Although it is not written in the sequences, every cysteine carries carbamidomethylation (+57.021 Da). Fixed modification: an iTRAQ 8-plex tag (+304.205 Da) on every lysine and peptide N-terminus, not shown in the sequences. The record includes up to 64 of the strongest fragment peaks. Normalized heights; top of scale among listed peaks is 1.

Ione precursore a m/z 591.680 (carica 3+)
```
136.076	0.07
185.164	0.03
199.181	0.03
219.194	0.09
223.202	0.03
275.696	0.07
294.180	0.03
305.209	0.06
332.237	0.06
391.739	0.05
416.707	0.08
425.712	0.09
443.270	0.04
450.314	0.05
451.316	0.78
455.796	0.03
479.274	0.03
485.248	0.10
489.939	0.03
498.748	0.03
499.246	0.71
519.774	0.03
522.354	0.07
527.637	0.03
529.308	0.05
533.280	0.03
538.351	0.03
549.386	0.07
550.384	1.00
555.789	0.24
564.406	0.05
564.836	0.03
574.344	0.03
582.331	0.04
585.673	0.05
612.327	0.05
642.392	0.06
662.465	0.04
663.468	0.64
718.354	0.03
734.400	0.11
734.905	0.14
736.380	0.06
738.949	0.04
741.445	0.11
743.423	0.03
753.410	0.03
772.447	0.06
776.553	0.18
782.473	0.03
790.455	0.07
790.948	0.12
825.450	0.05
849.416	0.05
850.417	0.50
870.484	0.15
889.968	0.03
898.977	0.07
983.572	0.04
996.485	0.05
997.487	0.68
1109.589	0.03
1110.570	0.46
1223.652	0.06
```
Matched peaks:
m/z 451.316: y1 +K
m/z 550.384: y2 +V
m/z 275.696: y2++
m/z 663.468: y3 +I
m/z 332.237: y3++
m/z 776.553: y4 +L
m/z 736.380: b5
m/z 850.417: b6 +N
m/z 997.487: b7 +F
m/z 1110.570: b8 +L
m/z 1223.652: b9 +I
m/z 585.673: parent-H2O+++
m/z 305.209: tag ion
Putative IDs: {"TADGSNFLIVK": 0.99}
Modified residues: only the fixed ones | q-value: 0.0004 | Source protein: V-type proton ATPase subunit F (PHATRDRAFT_31133, B7GDY0) | Position in protein: 28-38 | Protein's organism: Phaeodactylum tricornutum | Measured neutral mass: 1772.018 Da

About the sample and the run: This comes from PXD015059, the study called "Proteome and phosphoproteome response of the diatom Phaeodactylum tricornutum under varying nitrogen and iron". The sample under study is from Phaeodactylum tricornutum. The sample: material: cells. Protease for the digest: trypsin. Data acquired on LTQ Orbitrap Velos.